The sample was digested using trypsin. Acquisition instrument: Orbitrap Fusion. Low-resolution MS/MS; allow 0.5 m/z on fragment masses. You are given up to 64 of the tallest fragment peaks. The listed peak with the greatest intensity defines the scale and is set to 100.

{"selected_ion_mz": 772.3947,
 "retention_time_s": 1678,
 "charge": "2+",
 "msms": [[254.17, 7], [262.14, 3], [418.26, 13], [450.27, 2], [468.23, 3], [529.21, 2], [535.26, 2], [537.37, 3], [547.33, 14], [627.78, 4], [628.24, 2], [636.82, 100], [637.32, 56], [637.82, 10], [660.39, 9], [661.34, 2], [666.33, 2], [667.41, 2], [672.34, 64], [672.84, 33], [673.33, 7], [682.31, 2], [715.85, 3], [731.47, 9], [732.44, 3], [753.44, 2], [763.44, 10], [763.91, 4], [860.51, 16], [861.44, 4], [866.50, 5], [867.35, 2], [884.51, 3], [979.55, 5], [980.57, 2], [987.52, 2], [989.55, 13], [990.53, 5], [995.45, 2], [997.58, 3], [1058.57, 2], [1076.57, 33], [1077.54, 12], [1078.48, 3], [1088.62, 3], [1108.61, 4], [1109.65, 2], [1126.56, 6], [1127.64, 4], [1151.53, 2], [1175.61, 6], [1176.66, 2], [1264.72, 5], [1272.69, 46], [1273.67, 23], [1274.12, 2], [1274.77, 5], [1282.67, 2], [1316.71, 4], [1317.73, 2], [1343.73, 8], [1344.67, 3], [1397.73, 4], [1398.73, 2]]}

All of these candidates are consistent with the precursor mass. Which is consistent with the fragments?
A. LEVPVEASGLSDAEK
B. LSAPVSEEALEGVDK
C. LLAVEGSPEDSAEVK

Best fit: B
How many b and y ions does each candidate match? 4 for A, 20 for B and 3 for C.

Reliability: 0.99
Fragment annotation:
m/z 262.14: y2
m/z 418.26: y4
m/z 547.33: y5
m/z 660.39: y6
m/z 731.47: y7
m/z 860.51: y8
m/z 989.55: y9
m/z 1076.57: y10
m/z 1175.61: y11
m/z 1272.69: y12
m/z 636.82: y12 2+
m/z 1343.73: y13
m/z 672.34: y13 2+
m/z 715.85: y14 2+
m/z 468.23: b5
m/z 884.51: b9
m/z 997.58: b10
m/z 1126.56: b11
m/z 1282.67: b13
m/z 1397.73: b14
m/z 1058.57: y10-H2O
m/z 254.17: b3-H2O
m/z 450.27: b5-H2O
m/z 537.37: b6-H2O
m/z 667.41: b7-NH3
m/z 866.50: b9-H2O
m/z 979.55: b10-H2O
m/z 1108.61: b11-H2O
m/z 1264.72: b13-H2O
m/z 763.44: prec-H2O 2+
m/z 661.34: y6 isotope
m/z 732.44: y7 isotope
m/z 861.44: y8 isotope
m/z 867.35: b9-H2O isotope
m/z 990.53: y9 isotope
m/z 1077.54: y10 isotope
m/z 1109.65: b11-H2O isotope
m/z 1127.64: b11 isotope
m/z 1176.66: y11 isotope
m/z 1273.67: y12 isotope
m/z 1344.67: y13 isotope
m/z 1398.73: b14 isotope